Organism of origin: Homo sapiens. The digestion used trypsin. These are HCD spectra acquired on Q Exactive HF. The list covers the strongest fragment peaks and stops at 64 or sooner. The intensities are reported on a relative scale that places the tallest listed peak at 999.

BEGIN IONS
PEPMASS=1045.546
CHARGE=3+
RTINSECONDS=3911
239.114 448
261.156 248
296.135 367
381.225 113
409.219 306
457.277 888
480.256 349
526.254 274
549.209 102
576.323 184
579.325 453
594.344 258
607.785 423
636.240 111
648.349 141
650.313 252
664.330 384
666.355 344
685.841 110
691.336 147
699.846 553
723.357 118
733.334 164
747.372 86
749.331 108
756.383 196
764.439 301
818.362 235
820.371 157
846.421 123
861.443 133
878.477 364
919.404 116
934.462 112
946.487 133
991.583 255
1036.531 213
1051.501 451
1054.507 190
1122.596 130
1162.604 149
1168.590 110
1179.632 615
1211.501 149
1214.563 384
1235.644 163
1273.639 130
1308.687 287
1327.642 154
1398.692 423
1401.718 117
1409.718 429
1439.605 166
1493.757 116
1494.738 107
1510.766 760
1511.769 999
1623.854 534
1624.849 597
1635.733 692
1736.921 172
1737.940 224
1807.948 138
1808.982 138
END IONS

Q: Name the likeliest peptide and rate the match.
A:
1. THGIAVSPC[Carbamidomethyl]GAYLAIITTEGMINGLHPVNK: 99%

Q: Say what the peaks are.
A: 261.156 y_2, 457.277 y_4, 764.439 y_7, 878.477 y_8, 1122.596 y_10, 1179.632 y_11, 1308.687 y_12, 1409.718 y_13, 1510.766 y_14, 1623.854 y_15, 1736.921 y_16, 239.114 b_2, 296.135 b_3, 409.219 b_4, 480.256 b_5, 579.325 b_6, 666.355 b_7, 1051.501 b_11, 526.254 b_11²⁺, 1214.563 b_12, 607.785 b_12²⁺, 1327.642 b_13, 664.330 b_13²⁺, 1398.692 b_14, 699.846 b_14²⁺, 1511.769 b_15, 756.383 b_15²⁺, 1624.849 b_16, 1494.738 b_29²⁺, 1162.604 y_11-NH3, 648.349 b_7-H2O, 1493.757 b_15-H2O, 747.372 b_15-H2O²⁺, 381.225 a_4, 549.209 int. PC[Carbamidomethyl]GAY

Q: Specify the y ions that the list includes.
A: y2, y4, y7, y8, y10, y11, y12, y13, y14, y15 and y16.

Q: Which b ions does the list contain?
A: b2, b3, b4, b5, b6, b7, b11, b12, b13, b14, b15, b16 and b29.

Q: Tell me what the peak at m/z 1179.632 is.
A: At m/z 1179.632 the ion is y_11, which denotes the last 11 residues (GMINGLHPVNK), charge 1+.